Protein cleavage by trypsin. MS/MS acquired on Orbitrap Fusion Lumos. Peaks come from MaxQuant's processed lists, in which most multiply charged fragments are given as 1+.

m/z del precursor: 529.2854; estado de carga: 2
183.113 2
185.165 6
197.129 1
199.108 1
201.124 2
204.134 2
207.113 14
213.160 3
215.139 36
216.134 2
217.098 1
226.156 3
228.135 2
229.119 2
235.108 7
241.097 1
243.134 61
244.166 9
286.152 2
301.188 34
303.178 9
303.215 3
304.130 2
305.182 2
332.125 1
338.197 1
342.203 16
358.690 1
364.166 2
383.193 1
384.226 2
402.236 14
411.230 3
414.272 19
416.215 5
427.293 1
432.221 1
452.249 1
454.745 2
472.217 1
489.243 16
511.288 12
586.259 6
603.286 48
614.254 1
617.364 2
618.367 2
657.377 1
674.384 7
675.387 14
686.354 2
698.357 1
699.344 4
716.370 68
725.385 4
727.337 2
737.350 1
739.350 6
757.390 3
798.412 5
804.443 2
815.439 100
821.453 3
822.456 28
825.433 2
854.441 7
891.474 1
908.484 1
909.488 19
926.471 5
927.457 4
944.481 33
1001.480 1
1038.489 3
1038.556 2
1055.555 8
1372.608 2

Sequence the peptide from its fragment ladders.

Precursor m/z = 529.2854, charge = 2+, neutral mass = 1056.556 Da.

y series, C-terminal residue first, counted from water plus a proton (19.018):
y2 303.178: +284.160 = a gap (could be Q + R, in either order)
y3 432.221: +129.043 = E
y4 489.243: +57.022 = G
y5 603.286: +114.043 = N
y6 716.370: +113.084 = L/I
y7 815.439: +99.069 = V
y8 944.481: +129.042 = E
Remainder from the last y ion to MH+: 113.08 = L/I

b ladder from the N-terminus, baseline proton = 1.007:
b2 243.134: +242.127 = a gap (could be E + L/I, or K + N, in either order)
b3 342.203: +99.069 = V

That gives LEVLNGE<gap 284.160>; these steps do not settle the rest. L is written for L/I.

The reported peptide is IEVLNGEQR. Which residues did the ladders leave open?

- QR: calculated 284.160, observed 284.160
Calculated mass 1056.556 Da; observed 1056.556 Da.

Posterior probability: 99%
Fragment annotation:
185.165: internal-VL-28
201.124: internal-EV-28
213.160: internal-VL
215.139: a2
228.135: internal-LN
229.119: internal-EV
243.134: b2
286.152: y2-17
303.178: y2
342.203: b3
358.690: y6^2+
384.226: internal-VLNG
432.221: y3
472.217: y4-17
489.243: y4
586.259: y5-17
603.286: y5
698.357: y6-18
699.344: y6-17
716.370: y6
798.412: y7-17
815.439: y7
926.471: y8-18
927.457: y8-17
944.481: y8